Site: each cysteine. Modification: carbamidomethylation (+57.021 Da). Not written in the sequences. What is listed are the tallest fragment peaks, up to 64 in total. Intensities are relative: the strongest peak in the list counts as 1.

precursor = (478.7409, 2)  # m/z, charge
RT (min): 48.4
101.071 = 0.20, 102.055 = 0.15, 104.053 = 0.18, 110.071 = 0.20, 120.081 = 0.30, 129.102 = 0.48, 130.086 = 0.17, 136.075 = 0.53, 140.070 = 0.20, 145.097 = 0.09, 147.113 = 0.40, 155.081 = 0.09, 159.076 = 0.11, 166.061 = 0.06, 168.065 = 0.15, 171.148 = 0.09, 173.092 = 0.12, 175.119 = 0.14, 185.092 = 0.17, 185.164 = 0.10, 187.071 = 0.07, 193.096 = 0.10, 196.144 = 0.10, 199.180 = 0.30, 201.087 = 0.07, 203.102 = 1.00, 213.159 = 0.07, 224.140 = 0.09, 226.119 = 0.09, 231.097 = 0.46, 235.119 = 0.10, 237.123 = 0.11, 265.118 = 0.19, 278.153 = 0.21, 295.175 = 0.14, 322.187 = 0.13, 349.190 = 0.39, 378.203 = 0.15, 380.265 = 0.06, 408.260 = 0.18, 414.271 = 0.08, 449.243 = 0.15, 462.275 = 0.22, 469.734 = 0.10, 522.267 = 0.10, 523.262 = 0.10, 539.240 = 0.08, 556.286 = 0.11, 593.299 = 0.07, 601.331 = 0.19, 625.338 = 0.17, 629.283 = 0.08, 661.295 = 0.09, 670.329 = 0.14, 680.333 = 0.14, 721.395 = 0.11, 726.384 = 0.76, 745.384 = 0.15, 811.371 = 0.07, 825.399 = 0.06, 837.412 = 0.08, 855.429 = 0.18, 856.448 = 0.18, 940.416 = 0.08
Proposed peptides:
- TETYIAMK (prob. 99%)
Mods: none
Elemental formula: C42H69N9O14S
Intensity explained: 52%
Backbone bonds with an ion: 7 of 7
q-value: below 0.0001
Neutral mass: 955.467 Da
Order taken from the database: none
Identified fragments:
- 203.102: a2
- 726.384: y6
- 136.075: immonium Y
- 129.102: y1-H2O
- 231.097: b2
- 147.113: y1
- 349.190: y3
- 462.275: y4
- 278.153: y2
- 265.118: internal-TY
- 104.053: immonium M
- 855.429: y7
- 130.086: y1-NH3
- 625.338: y5
- 102.055: immonium E
- 378.203: internal-TYI
- 237.123: internal-TY-CO
- 469.734: p-H2O²⁺
- 837.412: y7-H2O

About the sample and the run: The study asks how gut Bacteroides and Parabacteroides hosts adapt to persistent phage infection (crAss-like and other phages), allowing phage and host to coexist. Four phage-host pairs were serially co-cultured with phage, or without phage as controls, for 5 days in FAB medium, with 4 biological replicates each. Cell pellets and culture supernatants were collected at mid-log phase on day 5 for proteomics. Proteins were proteolysed with trypsin. Run on Orbitrap Exploris 480, fragmented with HCD.